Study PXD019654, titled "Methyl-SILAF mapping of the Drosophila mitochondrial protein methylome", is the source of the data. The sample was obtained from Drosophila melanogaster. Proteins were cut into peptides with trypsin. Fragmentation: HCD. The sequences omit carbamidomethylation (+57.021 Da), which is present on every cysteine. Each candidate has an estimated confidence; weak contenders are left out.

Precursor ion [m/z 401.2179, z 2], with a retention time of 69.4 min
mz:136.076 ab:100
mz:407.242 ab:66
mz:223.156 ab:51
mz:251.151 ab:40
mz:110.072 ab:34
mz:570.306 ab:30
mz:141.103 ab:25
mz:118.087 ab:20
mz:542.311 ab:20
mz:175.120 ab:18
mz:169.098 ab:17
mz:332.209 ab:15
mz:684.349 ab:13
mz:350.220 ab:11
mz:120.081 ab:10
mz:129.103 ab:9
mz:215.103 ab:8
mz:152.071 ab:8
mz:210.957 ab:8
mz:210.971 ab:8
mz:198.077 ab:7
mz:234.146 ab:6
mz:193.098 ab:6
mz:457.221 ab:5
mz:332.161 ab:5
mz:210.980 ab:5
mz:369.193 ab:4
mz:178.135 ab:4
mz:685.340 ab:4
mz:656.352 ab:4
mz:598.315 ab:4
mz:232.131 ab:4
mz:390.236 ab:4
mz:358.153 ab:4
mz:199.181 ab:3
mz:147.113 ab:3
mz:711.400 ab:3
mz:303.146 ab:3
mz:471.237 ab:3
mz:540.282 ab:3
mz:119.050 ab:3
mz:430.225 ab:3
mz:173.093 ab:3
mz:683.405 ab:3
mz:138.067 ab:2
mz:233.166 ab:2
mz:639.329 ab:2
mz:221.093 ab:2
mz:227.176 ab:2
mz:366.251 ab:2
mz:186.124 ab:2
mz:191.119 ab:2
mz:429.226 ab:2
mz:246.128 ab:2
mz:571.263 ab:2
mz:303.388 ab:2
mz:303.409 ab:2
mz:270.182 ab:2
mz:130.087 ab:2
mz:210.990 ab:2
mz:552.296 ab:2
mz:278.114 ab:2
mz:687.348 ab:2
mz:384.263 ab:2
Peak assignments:
118.087,y1
232.131,y2
251.151,b2
350.220,b3
407.242,b4
570.306,b5
684.349,b6
215.103,y2-NH3
332.209,b3-H2O
552.296,b5-H2O
223.156,a2
542.311,a5
656.352,a6
193.098,int. GY-CO
221.093,int. GY
270.182,int. IVG
278.114,int. YN
110.072,imm(H)
136.076,imm(Y)
Match: HIVGYNV
Match probability: 95%
Could also be: none
Formula: C37H56N10O10 | Monoisotopic mass: 800.4181 Da | Precursor mass error: +3.9 ppm | Bonds covered: 5 of 6 | Protein: ATP synthase subunit g (ATPsynG, Q9VKM3) | Position in protein: 93-99 | Residues whose order the peaks leave open: H1-I2
Probable co-eluting peptide: CIRPALVGVSK, 3+, precursor 400.57. Ions: y1 147.113, y2 234.146, y4 390.236, b3 430.225, b5 598.315, b6 711.400